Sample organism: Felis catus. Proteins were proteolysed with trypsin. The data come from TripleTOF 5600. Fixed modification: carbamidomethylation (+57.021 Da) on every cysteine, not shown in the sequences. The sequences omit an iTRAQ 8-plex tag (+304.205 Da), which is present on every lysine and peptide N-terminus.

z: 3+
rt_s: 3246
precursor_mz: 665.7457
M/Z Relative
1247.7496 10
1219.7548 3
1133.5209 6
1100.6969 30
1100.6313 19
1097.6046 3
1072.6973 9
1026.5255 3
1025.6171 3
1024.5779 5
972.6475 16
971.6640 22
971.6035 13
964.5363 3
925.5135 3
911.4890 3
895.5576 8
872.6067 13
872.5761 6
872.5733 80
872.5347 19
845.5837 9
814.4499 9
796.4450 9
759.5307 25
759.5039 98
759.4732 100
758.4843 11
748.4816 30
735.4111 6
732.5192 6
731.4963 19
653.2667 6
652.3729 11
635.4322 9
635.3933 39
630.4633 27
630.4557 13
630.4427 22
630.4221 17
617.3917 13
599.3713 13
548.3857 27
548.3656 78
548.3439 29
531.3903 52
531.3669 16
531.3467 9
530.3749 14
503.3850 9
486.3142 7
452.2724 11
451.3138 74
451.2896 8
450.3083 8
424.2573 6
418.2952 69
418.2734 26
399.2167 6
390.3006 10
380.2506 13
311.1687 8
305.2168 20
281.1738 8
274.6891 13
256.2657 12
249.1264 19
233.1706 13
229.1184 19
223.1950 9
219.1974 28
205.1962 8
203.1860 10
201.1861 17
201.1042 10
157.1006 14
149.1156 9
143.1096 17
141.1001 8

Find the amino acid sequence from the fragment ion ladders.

Charge 3+ and m/z 665.7457 put the neutral mass of the precursor at 1994.215 Da.

y series read C-terminus first; origin at water plus a proton (19.018):
y1 451.3138: +432.2960 = K(+304.21)
y2 548.3656: +97.0518 = P
y3 635.3933: +87.0277 = S
y4 748.4816: +113.0883 = L/I
y5 895.5576: +147.0760 = F
From the last y ion to the intact peptide (MH+): 1099.66 = an unassigned stretch

In the b series, reading runs from the N-terminus and begins at a proton (1.007):
b1 418.2952: +417.2879 = L/I with the terminal +304.21
b2 531.3903: +113.0951 = L/I
b3 630.4427: +99.0524 = V
b4 759.5039: +129.0612 = E
b5 872.5761: +113.0722 = L/I
b7 1100.6969: +228.1208 = a gap consistent with D + L/I, or E + V
b8 1247.7496: +147.0527 = F

Combined: LLVEL{228.1208}FLSPK. These steps give only the mass of each gap. Mass does not tell L from I, so L stands for either.

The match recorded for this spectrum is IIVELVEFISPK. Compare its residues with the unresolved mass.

The gap of 228.1208 is VE, calculated 228.111.
The whole peptide comes to 1994.228 Da, against 1994.215 measured.

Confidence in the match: almost certain, 99%
Labelled peaks:
m/z 274.69: y2++
m/z 390.30: a1
m/z 418.30: b1
m/z 451.31: y1
m/z 503.39: a2
m/z 531.35: y2-NH3
m/z 531.39: b2
m/z 548.37: y2
m/z 617.39: y3-H2O
m/z 630.44: b3
m/z 635.39: y3
m/z 731.50: a4
m/z 748.48: y4
m/z 759.50: b4
m/z 872.58: b5
m/z 895.56: y5
m/z 1024.58: y6
m/z 1100.70: b7
m/z 1219.75: a8
m/z 1247.75: b8